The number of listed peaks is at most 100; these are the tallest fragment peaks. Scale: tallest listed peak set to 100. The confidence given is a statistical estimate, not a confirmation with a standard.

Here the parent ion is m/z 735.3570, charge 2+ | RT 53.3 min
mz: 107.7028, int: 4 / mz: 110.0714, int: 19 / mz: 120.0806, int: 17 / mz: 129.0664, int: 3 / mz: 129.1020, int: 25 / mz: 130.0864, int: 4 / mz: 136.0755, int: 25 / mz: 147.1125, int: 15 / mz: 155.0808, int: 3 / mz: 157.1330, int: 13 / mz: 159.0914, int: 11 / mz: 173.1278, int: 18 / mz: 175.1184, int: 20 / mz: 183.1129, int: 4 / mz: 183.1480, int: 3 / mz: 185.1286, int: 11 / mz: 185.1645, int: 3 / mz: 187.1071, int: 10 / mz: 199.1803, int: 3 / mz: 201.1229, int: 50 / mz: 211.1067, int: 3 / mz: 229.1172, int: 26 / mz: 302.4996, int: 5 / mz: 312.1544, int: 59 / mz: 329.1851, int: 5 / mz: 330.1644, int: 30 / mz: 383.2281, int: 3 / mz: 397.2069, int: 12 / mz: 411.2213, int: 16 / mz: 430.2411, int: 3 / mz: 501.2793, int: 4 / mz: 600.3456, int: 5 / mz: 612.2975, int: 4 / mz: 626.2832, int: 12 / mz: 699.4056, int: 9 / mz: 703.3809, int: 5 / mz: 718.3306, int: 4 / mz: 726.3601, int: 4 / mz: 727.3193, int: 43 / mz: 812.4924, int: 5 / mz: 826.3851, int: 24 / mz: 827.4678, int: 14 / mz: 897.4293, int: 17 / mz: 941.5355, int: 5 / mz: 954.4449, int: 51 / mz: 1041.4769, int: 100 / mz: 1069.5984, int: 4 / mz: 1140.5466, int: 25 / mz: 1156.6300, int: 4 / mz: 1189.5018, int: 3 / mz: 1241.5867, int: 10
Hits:
- DLTVSGAVTQC(+57.02)YR | very high, 99%
Formula: C61H100N18O22S
Monoisotopic mass: 1468.6980 Da
Matched intensity: 67%
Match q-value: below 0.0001
From protein: 60S ribosomal protein L18a (100122657, A0A7M7LJW8)
Location: 99-111
Protein's organism: Nasonia vitripennis
Observed mass: 1468.699 Da
Order taken from the database: D1-L2, T9-Y12
Fragment ions:
ion	m/z
internal GA	129.0664
Imm-Y	136.0755
y1	175.1184
internal VS	187.1071
a2	201.1229
b2-H2O	211.1067
b2	229.1172
b3-H2O	312.1544
b3	330.1644
b4-H2O	411.2213
y11-H2O 2+	612.2975
parent-H2O 2+	726.3601
y5	727.3193
y6	826.3851
y7	897.4293
y8	954.4449
y9	1041.4769
y10	1140.5466
y11	1241.5867

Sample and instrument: The material is from Nasonia vitripennis. Digestion was done with trypsin. Instrument of acquisition: Q Exactive HF.